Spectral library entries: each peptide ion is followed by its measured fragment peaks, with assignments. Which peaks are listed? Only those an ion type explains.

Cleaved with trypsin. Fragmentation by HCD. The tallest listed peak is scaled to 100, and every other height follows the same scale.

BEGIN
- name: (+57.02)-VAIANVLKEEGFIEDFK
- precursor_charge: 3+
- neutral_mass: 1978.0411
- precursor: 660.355
peak_mz	RelativeIntensity (%)	Annotation
147.11	15	y1
157.13	9	int AI-CO
185.13	11	int AI
186.09	17	int AN
186.12	8	int NV-CO
200.14	84	a2
214.12	8	int NV
228.13	66	b2
285.16	20	int ANV
294.18	41	y2
299.17	16	int IAN
341.22	14	b3
398.24	12	int IANV
409.21	13	y3
538.25	14	y4
621.31	7	y10^2
625.37	8	b6
651.33	10	y5
677.85	6	y11^2
784.40	12	y13^2
784.90	20	y13^2 M+1
798.41	5	y6
819.92	32	y14^2
820.43	40	y14^2 M+1
855.42	20	y7
876.46	83	y15^2
876.97	100	y15^2 M+1
911.98	36	y16^2
912.48	50	y16^2 M+1
984.46	11	y8
1095.50	6	y9-H2O
1113.51	25	y9
1241.60	19	y10
1354.69	13	y11
END
Match probability: 85%

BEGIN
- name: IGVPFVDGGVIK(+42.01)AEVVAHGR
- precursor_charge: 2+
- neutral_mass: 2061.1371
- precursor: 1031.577
peak_mz	RelativeIntensity (%)	Annotation
143.12	27	a2
175.12	16	y1
217.13	42	int PF-CO
232.14	18	y2
245.13	47	int PF
344.20	25	int VPF
369.20	18	y3
440.24	30	y4
459.22	33	int PFVD
514.30	12	b5
539.31	20	y5
638.37	17	y6
728.40	9	b7
767.41	21	y7
785.42	10	b8
838.45	41	y8
896.99	100	y17^2
1008.56	50	y9
1121.64	53	y10
1220.71	15	y11
1277.73	19	y12
1334.75	58	y13
1449.78	74	y14
1548.85	25	y15
1695.92	11	y16
1792.97	18	y17
END
Match probability: 90%